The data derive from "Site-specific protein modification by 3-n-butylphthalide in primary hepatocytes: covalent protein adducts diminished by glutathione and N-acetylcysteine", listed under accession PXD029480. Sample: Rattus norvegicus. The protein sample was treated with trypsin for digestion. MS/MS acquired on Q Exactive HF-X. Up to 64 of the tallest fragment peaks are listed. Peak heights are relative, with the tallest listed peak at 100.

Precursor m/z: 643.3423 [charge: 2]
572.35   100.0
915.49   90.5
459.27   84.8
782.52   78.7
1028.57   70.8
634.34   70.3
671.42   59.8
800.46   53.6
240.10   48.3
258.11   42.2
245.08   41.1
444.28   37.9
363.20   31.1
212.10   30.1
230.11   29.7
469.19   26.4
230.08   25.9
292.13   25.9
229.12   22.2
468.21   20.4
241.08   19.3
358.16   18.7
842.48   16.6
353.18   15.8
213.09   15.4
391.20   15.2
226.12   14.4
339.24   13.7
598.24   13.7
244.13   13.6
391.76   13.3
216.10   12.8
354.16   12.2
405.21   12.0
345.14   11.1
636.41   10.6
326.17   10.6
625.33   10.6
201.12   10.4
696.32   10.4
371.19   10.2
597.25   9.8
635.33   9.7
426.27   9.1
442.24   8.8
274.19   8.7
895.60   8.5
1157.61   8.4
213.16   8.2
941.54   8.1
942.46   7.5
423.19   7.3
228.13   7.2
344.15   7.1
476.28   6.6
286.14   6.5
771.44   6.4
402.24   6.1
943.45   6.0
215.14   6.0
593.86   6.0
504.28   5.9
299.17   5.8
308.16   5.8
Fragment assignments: y2 (274.19), y3 (402.24), y4 (459.27), y5 (572.35), y6 (671.42), y7 (800.46), y8 (915.49), y9 (1028.57), y10 (1157.61), b2 (258.11), b3 (371.19), y4-NH3 (442.24), b2-H2O (240.10), b2-NH3 (241.08), b3-H2O (353.18), b3-NH3 (354.16), b4-H2O (468.21), b4-NH3 (469.19), b5-H2O (597.25), b5-NH3 (598.24), b6-H2O (696.32), a2 (230.11), parent-H2O++ (634.34), internal-VI (213.16), internal-ID (229.12), internal-IGQ (299.17), internal-EID (358.16)
Possible sequences:
  QEIDEVIGQVR (prob. 99%)
Calculated mass: 1284.6674 Da; Explained intensity: 61%; Bonds covered: 9 of 10; Measured neutral mass: 1284.670 Da; Termini: one end was not made by the enzyme